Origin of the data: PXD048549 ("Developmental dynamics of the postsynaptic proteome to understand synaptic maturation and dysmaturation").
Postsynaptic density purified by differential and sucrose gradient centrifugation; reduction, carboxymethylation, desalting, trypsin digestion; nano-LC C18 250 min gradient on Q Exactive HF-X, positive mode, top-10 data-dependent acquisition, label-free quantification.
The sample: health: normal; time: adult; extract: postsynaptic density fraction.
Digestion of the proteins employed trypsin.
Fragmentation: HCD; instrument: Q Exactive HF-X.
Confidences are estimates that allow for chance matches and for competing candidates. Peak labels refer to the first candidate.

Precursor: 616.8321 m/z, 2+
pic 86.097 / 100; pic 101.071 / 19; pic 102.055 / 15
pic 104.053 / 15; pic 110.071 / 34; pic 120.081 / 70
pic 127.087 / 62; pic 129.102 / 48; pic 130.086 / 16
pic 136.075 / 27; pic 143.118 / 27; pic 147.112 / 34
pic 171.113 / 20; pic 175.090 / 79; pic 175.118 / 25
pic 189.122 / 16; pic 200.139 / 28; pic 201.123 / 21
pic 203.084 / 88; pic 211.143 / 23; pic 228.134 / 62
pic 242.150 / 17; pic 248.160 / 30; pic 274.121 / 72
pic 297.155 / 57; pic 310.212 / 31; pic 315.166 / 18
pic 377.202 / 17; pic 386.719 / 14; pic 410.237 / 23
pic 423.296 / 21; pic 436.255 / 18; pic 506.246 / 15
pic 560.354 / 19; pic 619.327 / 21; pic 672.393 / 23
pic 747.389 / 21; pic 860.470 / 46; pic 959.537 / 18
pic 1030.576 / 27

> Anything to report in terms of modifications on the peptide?
No reportable modification.

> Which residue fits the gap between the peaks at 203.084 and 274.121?
A difference of 71.037 is observed; it matches alanine (A), residue mass 71.037.

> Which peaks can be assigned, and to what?
147.11: y_1 +K, 377.20: y_3 +TE, 506.25: y_4 +E, 619.33: y_5 +I, 747.39: y_6 +Q, 860.47: y_7 +L, 959.54: y_8 +V, 1030.58: y_9 +A, 203.08: b_2 +AM, 274.12: b_3 +A, 129.10: y_1-H2O, 130.09: y_1-NH3, 175.09: a_2, 143.12: internal-AV-CO, 171.11: internal-AV, 242.15: internal-LQ, 86.10: immonium L/I, 101.07: immonium Q, 102.06: immonium E, 104.05: immonium M

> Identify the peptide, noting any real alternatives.
AMAVLQIETEK
Estimated confidence: 99%
Alternatives: none found

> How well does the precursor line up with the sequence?
Calculated m/z: 616.8314; error: +1.2 ppm.

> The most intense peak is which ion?
m/z 86.097 represents immonium L/I, namely the immonium ion of leucine or isoleucine.